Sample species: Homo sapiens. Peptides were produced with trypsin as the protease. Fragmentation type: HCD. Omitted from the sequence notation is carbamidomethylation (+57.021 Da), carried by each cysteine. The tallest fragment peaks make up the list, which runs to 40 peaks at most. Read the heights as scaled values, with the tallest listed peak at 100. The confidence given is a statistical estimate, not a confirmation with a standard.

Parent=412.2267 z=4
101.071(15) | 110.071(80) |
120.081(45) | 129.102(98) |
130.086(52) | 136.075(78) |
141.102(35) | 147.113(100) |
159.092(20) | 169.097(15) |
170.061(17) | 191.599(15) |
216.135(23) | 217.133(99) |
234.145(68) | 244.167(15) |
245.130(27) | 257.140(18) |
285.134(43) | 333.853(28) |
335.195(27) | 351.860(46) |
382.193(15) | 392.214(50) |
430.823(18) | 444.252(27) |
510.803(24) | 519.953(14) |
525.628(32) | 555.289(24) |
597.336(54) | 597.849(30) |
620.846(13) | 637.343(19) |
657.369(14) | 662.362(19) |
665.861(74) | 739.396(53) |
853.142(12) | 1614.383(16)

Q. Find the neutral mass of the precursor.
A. 1644.878 Da, where the mass equals 4 times (m/z − 1.00728).

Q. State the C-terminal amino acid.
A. Lysine (K)

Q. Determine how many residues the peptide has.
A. Residues: 14.

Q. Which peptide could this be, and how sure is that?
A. APFHQLRIQYGTSK, 99%

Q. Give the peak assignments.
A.
mz,ion
101.071,Q immonium
110.071,H immonium
120.081,F immonium
129.102,y1-H2O+
130.086,y1-NH3+
136.075,Y immonium
141.102,a2+
147.113,y1+
159.092,y3-H2O++
169.097,b2+
216.135,y2-H2O+
217.133,PF-CO internal
234.145,y2+
245.130,PF internal
257.140,FH-CO internal
285.134,FH internal
335.195,y3+
392.214,y4+
444.252,y11+++
525.628,y13+++
597.336,y10++
665.861,y11++
739.396,y12++